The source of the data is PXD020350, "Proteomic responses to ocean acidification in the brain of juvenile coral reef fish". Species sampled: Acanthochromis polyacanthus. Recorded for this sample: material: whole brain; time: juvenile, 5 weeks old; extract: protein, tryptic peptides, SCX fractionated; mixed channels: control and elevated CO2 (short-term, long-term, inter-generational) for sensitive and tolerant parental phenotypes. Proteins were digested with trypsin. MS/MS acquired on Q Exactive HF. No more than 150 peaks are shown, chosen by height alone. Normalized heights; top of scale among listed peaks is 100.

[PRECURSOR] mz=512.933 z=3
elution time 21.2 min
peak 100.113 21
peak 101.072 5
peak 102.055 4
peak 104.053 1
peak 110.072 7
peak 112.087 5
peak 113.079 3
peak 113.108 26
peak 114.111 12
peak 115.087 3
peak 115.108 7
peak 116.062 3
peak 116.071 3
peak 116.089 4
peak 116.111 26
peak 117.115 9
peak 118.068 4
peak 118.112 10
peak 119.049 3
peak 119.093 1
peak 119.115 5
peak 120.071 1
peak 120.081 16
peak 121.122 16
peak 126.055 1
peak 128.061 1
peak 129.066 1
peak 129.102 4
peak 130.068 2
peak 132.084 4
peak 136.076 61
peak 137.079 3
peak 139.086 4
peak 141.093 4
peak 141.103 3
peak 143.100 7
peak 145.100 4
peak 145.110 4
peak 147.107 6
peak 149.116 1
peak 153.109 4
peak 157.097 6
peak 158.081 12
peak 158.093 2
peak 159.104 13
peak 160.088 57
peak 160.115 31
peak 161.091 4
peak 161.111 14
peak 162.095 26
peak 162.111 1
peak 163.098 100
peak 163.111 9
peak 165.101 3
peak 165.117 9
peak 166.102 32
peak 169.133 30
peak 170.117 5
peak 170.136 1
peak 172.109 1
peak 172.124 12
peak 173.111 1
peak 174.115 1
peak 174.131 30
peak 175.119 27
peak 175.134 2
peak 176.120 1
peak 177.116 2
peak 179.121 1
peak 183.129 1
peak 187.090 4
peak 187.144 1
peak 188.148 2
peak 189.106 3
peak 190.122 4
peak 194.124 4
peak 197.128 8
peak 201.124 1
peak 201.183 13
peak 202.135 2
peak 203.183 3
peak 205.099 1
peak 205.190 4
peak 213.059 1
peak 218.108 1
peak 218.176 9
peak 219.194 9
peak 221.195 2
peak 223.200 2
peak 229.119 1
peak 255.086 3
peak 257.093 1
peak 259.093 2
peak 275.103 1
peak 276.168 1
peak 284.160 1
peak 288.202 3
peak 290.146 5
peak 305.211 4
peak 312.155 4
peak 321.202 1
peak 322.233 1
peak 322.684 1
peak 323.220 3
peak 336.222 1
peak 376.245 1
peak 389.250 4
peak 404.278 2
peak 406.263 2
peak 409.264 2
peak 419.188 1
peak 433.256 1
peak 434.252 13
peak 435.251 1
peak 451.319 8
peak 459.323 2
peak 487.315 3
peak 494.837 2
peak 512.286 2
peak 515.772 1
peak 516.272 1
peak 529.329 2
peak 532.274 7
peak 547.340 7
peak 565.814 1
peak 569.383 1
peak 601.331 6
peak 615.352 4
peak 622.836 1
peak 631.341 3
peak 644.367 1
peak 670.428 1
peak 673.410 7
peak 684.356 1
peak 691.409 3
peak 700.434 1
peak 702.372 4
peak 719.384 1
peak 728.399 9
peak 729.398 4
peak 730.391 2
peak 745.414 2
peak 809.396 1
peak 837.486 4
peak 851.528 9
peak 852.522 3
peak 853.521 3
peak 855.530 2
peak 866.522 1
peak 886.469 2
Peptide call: [iTRAQ8plex]-ELM[Oxidation]DPVIEDR (prob. 0.90)
Mods: an iTRAQ 8-plex tag on the N-terminus and oxidation on M3
Calculated mass: 1535.7808 Da
Backbone bonds with an ion: 8 of 9
Order not shown by the fragments: M3-D4
Fragment annotation: imm E (102.055), imm M (104.053), imm R-NH3 (112.087), reporter ion (113.108), reporter ion (114.111), reporter ion (115.108), reporter ion (116.111), reporter ion (117.115), reporter ion (118.112), reporter ion (119.115), reporter ion (121.122), y1-NH3 (158.093), y1 (175.119), y2 (290.146), whole tag (305.211), a1 (406.263), y3 (419.188), b1 (434.252), b1+i (435.251), b2-H2O (529.329), y4 (532.274), b2 (547.340), y5 (631.341), y6 (728.399), y6+i (729.398), b4 (809.396)